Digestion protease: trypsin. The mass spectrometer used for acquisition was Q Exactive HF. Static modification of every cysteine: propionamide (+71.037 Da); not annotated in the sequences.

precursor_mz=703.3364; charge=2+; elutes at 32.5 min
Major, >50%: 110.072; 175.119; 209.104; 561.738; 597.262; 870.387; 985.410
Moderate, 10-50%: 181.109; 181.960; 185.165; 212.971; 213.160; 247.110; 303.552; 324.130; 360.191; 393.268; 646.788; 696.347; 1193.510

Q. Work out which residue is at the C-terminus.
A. R (arginine).

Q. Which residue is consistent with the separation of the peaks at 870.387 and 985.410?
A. With a residue mass of 115.027, aspartate (D) matches the gap of 115.023.

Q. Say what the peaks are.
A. 110.07 immonium H; 175.12 y1; 181.11 internal AH-CO; 185.17 a2; 209.10 internal AH; 213.16 b2; 324.13 internal AHD; 561.74 y8^2; 597.26 y9^2; 646.79 y10^2; 696.35 y5; 870.39 y6; 985.41 y7; 1193.51 y9

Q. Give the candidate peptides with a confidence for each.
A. LVAHDCPNYFR
Match probability: 99%
Close rivals: none

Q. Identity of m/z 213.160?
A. The ion b2 gives the peak at m/z 213.160; it corresponds to the first 2 residues (LV), charge 1+.